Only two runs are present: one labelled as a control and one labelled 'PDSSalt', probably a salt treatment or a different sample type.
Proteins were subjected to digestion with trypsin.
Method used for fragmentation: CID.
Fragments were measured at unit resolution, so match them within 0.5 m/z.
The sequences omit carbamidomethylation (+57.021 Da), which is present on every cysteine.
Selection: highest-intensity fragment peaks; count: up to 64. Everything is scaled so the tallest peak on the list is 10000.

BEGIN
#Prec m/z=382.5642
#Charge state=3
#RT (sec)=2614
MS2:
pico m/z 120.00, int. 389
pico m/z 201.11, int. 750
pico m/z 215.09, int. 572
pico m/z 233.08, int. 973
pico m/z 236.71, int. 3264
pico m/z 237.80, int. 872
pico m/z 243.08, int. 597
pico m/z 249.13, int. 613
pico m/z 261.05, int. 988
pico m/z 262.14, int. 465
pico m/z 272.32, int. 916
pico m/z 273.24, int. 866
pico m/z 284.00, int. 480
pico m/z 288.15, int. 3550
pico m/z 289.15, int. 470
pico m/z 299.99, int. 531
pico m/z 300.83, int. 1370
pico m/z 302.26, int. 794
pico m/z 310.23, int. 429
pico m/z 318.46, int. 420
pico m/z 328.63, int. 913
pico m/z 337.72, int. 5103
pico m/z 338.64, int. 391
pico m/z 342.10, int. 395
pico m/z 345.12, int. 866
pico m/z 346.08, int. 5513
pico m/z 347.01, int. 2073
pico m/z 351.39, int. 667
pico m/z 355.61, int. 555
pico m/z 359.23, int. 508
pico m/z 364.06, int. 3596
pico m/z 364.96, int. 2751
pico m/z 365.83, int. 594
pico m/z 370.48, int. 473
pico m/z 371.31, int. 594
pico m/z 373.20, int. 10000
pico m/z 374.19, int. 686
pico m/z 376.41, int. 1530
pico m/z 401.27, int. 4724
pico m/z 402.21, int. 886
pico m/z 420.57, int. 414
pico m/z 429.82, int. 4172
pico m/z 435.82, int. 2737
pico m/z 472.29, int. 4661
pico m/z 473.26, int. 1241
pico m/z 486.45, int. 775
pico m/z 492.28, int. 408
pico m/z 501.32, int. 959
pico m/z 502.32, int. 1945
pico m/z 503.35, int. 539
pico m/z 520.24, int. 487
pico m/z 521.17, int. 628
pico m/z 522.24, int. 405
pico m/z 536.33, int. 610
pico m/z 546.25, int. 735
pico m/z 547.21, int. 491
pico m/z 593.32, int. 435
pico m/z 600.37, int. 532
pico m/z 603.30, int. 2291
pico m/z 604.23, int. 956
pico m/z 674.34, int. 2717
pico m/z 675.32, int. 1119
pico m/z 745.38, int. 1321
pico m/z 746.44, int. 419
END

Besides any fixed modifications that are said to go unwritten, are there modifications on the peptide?
No, none.

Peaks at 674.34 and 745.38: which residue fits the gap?
gap=71.04; residue=alanine (A); residue mass=71.04

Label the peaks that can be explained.
y2 at 288.15; y3 at 401.27; y4 at 472.29; y4++ at 236.71; y5++ at 272.32; y6 at 600.37; y6++ at 300.83; b4 at 546.25; b5 at 603.30; b5++ at 302.26; b6 at 674.34; b6++ at 337.72; b7 at 745.38; b7++ at 373.20; b8++ at 429.82; b6-H2O++ at 328.63; imm F at 120.00; y3 isotope at 402.21; y4 isotope at 473.26; b5 isotope at 604.23; b6 isotope at 675.32; b7 isotope at 746.44

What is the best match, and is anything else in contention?
RIFEGAALLR, confident

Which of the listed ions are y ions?
y2, y3, y4, y5 and y6.

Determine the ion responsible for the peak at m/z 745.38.
m/z 745.38 is assigned as b7, that is, the first 7 residues (RIFEGAA), charge 1+.

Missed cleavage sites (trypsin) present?
Total missed: 1 (after R1).

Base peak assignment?
The m/z 373.20 peak is b7++, meaning the first 7 residues (RIFEGAA), charge 2+.